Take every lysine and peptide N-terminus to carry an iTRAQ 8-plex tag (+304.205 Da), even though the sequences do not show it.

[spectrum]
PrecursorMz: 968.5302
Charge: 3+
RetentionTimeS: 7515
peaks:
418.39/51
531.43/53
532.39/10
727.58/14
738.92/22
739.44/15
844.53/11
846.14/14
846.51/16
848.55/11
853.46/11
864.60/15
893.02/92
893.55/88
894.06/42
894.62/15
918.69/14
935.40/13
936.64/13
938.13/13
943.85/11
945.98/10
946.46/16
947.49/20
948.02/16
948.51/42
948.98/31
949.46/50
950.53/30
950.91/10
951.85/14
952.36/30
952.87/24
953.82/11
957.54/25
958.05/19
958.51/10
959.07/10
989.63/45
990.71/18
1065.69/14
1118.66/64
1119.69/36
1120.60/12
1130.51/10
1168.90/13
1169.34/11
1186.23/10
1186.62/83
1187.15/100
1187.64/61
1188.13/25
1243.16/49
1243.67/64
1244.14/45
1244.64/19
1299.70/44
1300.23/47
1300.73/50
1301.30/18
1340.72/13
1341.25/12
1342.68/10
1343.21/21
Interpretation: ILPVFDEPPNPTN[Deamidated]VEESLKR - 0.15; or ILPVFDEPPN[Deamidated]PTNVEESLKR - 0.15; or ILPVFDEPPNPTNVEESLKR with an M+1 precursor - 0.10
Precursor neutral mass: 2902.569 Da
Assigned peaks (best match): 1187.15 = y(18) 2+, 893.55 = y(13) 2+, 1118.66 = b(7), 1243.67 = y(19) 2+, 531.43 = b(2), 418.39 = b(1), 989.63 = b(6), 1119.69 = b(7) isotope, 958.05 = y(14) 2+, 990.71 = b(6) isotope, 739.44 = y(10) 2+, 1065.69 = y(6), 918.69 = y(5)-H2O, 727.58 = b(4), 532.39 = b(2) isotope

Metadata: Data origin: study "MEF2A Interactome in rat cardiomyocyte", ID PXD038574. Taxon: Rattus norvegicus. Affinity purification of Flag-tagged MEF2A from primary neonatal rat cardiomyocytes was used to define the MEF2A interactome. Sample conditions: strain: Sprague Dawley; material: primary neonatal cardiomyocytes; treatment: anti-Flag immunoprecipitation; medium: DMEM/F12 with 10% fetal bovine serum; mixed conditions: 3 Flag-MEF2A transfected and 3 non-transfected control IPs. Protein cleavage by trypsin. MS2 spectra: CID, acquired on Orbitrap Fusion. Low-resolution MS/MS; allow 0.5 m/z on fragment masses.